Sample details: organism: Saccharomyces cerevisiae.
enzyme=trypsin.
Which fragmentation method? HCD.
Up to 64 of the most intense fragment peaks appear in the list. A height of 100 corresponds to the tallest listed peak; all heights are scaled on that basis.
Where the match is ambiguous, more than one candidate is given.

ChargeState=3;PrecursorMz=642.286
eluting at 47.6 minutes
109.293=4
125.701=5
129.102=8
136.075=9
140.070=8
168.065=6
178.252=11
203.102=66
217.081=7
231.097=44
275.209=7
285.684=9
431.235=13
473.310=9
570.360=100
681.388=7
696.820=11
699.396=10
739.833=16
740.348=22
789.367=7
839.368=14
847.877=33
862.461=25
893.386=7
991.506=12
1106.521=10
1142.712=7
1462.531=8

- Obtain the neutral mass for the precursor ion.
  1923.836 Da, the result of (m/z minus 1.00728) times 3.

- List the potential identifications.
  1. TETDSGNNDEYEPPTKK (99%)

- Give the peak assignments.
  129.10,y1-H2O
136.08,Y immonium
203.10,a2
217.08,int TD
231.10,b2
275.21,y2
285.68,y5++
473.31,y4
570.36,y5
681.39,y6-H2O
699.40,y6
739.83,y13++
839.37,y15-NH3++
847.88,y15++
862.46,y7
991.51,y8
1106.52,y9